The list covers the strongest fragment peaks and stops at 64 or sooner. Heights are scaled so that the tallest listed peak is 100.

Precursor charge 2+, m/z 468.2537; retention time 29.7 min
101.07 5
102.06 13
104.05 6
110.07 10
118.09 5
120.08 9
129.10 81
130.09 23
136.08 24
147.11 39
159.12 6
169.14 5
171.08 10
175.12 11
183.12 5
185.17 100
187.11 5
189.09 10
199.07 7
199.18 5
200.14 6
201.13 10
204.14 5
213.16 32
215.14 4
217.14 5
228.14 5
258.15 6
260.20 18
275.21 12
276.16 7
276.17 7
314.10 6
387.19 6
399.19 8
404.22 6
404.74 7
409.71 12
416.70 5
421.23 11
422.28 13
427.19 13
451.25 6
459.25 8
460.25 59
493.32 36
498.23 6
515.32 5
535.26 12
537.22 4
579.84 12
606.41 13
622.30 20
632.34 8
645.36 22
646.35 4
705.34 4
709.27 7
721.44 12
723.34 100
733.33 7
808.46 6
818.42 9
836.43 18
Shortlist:
  VLTSMQEK (99%)
PTMs: none
Precursor error: +14.4 ppm
Share of listed intensity explained: 55%
Bond coverage: 6 of 7
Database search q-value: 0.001
From protein: Amidohydrolase (RAK27_02395, A0AAW9K251)
Residues: 114-121
Protein's organism: Carnobacterium maltaromaticum
Measured neutral mass: 934.493 Da
Order not shown by the fragments: Q6-E7
Fragment ions:
m/z 101.07: imm(Q)
m/z 102.06: imm(E)
m/z 104.05: imm(M)
m/z 129.10: y1-H2O
m/z 130.09: y1-NH3
m/z 147.11: y1
m/z 171.08: internal TS-H2O
m/z 185.17: a2
m/z 189.09: internal TS
m/z 213.16: b2
m/z 215.14: internal LT
m/z 258.15: y2-H2O
m/z 387.19: y3-NH3
m/z 404.22: y3
m/z 409.71: y7-H2O^2
m/z 459.25: parent-H2O^2
m/z 535.26: y4
m/z 622.30: y5
m/z 705.34: y6-H2O
m/z 723.34: y6
m/z 818.42: y7-H2O
m/z 836.43: y7

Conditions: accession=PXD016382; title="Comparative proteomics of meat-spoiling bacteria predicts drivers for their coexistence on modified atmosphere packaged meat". The sample: material: bacterial cells; medium: meat simulation medium; time: exponential growth phase. Protein digestion was performed with trypsin. The measurements used Q Exactive HF-X as the mass spectrometer and HCD for fragmentation.